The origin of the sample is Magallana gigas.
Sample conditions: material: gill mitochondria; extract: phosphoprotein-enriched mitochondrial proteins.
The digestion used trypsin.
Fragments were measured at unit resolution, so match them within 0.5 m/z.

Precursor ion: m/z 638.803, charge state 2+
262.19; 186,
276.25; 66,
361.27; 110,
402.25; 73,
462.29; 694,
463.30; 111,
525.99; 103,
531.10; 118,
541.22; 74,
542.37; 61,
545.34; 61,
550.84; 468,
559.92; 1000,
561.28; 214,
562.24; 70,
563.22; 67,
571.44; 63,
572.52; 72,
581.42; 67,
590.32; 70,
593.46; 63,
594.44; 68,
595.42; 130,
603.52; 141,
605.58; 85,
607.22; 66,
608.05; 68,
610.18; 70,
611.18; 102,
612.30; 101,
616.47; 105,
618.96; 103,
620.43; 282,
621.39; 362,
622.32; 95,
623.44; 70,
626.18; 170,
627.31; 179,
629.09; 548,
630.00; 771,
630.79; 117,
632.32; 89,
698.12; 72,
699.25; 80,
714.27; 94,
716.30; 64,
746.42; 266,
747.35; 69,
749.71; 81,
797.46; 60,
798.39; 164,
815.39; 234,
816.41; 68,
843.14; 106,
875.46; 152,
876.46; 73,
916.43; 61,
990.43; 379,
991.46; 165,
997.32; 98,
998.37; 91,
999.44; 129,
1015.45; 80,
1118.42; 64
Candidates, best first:
  SAQDENAVTVDK 0.99
Calculated mass: 1275.5943 Da | Share of listed intensity explained: 61% | Backbone bonds with an ion: 10 of 11 | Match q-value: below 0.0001 | Precursor neutral mass: 1275.591 Da
Interpreted peaks:
262.19 → y2
361.27 → y3
462.29 → y4
561.28 → y5
632.32 → y6
746.42 → y7
875.46 → y8
990.43 → y9
1118.42 → y10
559.92 → y10^2
595.42 → y11^2
402.25 → b4
531.10 → b5
716.30 → b7
815.39 → b8
916.43 → b9
1015.45 → b10
550.84 → y10-18^2
627.31 → b6-18
699.25 → b7-17
797.46 → b8-18
798.39 → b8-17
630.00 → parent-18^2
463.30 → y4+i
562.24 → y5+i
747.35 → y7+i
816.41 → b8+i
876.46 → y8+i
991.46 → y9+i